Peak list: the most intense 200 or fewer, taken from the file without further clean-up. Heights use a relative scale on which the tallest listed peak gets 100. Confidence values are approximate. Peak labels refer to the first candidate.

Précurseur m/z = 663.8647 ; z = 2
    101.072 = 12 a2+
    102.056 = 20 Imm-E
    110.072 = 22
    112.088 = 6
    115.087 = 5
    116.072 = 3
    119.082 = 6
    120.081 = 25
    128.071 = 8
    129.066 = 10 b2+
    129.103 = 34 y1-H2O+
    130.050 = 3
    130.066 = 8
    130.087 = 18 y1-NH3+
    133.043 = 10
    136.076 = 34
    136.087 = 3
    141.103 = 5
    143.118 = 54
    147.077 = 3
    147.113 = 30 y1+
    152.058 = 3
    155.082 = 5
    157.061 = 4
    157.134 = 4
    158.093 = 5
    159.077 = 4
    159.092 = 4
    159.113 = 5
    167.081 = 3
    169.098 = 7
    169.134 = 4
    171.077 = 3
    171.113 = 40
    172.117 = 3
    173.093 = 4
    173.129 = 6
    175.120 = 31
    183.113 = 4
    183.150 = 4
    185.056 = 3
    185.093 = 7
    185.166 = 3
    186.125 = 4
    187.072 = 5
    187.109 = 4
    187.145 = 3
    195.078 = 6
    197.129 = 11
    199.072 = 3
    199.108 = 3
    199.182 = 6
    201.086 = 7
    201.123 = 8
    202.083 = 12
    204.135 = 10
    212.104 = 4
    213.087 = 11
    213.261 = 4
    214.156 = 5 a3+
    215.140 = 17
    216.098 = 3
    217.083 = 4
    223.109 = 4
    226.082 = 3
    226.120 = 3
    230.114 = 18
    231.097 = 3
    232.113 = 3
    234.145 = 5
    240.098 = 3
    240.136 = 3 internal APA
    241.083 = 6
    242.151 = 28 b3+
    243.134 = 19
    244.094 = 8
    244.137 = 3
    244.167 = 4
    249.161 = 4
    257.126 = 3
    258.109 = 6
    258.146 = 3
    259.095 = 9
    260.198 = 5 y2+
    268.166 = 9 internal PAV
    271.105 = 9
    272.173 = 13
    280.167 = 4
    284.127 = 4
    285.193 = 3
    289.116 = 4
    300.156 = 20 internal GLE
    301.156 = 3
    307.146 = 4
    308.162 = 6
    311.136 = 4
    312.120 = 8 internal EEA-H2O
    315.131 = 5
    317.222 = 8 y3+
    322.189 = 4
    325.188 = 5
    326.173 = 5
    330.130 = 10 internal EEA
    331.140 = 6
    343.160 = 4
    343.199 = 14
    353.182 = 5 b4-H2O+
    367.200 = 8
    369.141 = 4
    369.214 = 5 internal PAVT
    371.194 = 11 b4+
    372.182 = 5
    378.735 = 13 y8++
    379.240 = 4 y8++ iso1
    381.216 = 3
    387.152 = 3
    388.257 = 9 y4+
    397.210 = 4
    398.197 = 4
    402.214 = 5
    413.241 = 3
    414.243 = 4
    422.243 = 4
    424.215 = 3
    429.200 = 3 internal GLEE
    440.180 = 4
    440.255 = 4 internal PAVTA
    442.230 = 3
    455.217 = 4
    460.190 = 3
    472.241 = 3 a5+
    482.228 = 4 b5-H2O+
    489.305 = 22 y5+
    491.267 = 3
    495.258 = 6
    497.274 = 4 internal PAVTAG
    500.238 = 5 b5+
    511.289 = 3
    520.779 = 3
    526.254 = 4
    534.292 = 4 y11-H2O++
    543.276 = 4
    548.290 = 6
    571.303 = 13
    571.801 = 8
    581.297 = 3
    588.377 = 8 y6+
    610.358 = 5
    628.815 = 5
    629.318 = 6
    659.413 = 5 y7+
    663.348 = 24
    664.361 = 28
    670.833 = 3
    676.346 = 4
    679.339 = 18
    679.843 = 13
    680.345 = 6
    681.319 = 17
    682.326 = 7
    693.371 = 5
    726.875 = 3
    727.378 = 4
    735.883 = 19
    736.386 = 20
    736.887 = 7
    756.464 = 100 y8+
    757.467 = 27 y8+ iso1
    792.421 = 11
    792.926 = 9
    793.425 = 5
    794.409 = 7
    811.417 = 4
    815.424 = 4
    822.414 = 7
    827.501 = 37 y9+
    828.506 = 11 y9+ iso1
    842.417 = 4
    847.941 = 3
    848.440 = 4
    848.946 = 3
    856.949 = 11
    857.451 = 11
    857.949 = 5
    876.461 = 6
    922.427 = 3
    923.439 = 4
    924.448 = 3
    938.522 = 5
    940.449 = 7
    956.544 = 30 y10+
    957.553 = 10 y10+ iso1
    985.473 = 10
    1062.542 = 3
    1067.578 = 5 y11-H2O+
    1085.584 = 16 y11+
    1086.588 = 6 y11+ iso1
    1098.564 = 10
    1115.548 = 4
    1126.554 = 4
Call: AGLEEAPAVTAGLK 0.99
Share of listed intensity explained: 33% | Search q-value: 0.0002 | Observed mass: 1325.715 Da | Residues the ladder does not order: A1-G2
Probable second peptide in the scan: TQLYEYLQNR [z=2] - 175.12 is y1+, 230.11 is b2+, 343.20 is b3+, 693.37 is y5+, 822.41 is y6+, 985.47 is y7+, 1098.56 is y8+

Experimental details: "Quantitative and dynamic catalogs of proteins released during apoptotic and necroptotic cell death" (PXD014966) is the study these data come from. The material is from Homo sapiens. Conditions of this sample: time: 3 h; method: label-free. The protease here was trypsin. Fragmentation | HCD.